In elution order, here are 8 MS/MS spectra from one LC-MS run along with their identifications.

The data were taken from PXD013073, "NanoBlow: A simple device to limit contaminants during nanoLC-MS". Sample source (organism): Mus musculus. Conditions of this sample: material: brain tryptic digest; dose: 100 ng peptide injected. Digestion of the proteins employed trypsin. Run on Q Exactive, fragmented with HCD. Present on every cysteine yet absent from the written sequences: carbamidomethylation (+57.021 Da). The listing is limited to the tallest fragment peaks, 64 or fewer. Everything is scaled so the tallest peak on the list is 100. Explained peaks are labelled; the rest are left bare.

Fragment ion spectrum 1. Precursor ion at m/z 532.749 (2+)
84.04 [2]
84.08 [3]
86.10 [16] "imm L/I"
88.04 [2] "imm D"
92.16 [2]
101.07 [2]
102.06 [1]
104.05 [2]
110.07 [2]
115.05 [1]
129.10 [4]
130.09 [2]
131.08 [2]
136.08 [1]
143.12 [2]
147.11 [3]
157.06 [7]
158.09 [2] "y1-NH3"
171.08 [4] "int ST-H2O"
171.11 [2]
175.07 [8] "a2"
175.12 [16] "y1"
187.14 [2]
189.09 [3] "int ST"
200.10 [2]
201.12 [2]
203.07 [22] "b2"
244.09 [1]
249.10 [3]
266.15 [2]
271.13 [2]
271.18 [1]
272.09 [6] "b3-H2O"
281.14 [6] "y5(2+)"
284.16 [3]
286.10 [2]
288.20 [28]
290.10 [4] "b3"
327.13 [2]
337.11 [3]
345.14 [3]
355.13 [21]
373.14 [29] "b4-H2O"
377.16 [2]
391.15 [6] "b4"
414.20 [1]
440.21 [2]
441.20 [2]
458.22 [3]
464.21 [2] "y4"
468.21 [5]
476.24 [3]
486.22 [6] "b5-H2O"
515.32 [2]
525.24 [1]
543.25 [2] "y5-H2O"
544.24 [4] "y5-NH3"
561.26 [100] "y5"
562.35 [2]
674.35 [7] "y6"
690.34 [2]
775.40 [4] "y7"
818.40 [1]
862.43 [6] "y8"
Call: SDSTIPSSDR - 0.99

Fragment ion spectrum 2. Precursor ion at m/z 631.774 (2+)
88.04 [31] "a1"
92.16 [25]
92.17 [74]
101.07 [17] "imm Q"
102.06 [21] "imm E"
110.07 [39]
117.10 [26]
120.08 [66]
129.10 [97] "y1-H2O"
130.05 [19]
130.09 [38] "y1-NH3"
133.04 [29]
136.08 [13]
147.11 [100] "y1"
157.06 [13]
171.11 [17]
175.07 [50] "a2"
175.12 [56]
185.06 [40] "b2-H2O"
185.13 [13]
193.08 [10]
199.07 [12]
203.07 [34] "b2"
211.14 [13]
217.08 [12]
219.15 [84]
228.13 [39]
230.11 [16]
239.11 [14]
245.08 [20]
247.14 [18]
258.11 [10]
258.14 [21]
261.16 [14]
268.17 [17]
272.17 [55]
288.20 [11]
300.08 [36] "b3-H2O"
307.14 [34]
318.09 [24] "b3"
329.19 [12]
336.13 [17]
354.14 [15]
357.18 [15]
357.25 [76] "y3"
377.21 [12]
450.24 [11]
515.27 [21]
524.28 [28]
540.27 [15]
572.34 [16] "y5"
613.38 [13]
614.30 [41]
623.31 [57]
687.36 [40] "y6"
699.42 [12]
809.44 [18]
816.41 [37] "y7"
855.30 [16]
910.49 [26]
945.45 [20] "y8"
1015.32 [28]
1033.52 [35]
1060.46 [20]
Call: DSDEEDSQPLK - 0.99

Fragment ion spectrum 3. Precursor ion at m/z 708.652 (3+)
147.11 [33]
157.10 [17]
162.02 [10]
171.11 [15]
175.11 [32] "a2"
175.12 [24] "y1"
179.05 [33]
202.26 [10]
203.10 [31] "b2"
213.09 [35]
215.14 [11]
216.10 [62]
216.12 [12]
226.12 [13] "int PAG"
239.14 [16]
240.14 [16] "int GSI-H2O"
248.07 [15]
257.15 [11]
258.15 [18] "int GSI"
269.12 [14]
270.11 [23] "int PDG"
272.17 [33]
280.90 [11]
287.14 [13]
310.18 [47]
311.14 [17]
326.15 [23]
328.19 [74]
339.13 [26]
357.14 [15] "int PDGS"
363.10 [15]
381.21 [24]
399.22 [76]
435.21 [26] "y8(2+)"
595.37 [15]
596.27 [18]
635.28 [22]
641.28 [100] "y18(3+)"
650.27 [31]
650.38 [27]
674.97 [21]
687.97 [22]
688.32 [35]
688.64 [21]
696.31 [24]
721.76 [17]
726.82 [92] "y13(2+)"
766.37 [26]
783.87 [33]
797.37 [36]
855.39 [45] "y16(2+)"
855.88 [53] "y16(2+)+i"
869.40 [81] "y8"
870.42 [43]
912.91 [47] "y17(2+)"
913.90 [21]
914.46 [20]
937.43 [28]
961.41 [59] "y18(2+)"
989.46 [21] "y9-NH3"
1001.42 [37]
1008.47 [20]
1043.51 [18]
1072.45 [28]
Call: TTPDGSIGEMEHPENEPAGR - 0.90

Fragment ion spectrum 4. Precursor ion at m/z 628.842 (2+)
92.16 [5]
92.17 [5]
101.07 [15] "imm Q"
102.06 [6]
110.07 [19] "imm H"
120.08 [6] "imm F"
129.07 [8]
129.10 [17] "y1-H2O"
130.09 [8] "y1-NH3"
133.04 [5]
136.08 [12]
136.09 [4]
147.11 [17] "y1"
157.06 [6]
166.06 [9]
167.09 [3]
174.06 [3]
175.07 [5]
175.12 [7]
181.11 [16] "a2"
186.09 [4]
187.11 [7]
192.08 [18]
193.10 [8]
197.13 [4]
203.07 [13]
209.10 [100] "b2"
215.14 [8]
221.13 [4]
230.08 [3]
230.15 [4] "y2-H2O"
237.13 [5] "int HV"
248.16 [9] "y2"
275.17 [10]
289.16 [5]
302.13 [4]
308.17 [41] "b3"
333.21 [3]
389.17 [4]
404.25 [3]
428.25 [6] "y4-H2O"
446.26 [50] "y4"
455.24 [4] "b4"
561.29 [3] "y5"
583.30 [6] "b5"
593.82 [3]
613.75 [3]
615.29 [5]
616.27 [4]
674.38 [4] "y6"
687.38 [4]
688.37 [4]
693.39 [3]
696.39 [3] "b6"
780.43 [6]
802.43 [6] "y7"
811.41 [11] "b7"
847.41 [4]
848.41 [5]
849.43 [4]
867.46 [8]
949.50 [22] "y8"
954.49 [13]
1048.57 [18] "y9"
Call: AHVFQIDPTTK - 0.99

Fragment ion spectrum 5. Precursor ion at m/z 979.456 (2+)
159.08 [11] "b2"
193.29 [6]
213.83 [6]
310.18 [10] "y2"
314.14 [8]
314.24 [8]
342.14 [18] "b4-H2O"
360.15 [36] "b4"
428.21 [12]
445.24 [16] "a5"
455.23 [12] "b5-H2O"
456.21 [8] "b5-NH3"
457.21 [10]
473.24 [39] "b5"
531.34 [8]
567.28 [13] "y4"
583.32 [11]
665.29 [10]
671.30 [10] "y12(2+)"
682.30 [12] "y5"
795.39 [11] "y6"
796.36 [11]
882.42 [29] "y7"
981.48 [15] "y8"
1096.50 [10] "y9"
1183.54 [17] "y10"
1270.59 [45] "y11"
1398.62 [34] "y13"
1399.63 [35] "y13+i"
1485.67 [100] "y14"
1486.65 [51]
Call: TGSNISGASSDVSLDEQYK - 0.99

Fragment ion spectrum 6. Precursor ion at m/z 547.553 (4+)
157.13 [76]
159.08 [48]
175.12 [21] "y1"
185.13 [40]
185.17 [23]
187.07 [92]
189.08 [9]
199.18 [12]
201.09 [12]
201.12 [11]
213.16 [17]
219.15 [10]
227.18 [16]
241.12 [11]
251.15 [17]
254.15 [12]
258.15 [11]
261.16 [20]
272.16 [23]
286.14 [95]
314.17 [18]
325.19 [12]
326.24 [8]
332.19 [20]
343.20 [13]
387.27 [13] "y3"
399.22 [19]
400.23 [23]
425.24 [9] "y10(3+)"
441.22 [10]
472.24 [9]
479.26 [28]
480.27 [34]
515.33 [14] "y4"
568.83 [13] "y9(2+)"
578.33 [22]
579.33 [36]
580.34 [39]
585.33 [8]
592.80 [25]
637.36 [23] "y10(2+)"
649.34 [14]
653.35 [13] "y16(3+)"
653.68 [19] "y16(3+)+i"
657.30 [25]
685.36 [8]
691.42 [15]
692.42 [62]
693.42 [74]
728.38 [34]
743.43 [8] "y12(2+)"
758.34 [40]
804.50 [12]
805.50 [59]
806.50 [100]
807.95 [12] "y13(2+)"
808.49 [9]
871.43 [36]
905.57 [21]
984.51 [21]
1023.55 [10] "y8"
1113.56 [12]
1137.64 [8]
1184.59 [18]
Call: TKDDLEVIHLIEEHQLVR - 0.90

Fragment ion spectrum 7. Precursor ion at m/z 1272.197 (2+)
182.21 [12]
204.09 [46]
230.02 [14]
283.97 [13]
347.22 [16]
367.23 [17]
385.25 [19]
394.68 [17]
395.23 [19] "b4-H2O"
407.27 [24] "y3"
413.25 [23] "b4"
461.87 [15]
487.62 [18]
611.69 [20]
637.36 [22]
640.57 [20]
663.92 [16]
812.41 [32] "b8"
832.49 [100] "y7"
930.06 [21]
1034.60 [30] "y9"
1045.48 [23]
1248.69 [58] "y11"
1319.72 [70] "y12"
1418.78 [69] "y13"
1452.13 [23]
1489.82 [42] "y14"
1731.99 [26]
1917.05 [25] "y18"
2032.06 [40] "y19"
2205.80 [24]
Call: ELGLVDGQELAVADVTTPQTVLFK - 0.90

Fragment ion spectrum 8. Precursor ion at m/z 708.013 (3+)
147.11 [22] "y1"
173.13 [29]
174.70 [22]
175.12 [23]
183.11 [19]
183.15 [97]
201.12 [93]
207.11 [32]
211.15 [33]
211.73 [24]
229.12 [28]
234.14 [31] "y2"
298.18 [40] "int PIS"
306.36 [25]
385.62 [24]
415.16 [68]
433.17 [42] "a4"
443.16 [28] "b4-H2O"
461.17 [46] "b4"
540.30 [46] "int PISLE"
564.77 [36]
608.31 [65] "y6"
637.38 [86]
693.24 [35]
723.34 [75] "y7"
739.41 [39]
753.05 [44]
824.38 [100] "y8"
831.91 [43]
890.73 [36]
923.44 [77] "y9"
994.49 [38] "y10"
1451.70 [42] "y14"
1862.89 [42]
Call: (pyro)-QDSFPISLEQAVTDAAMTSK - 0.90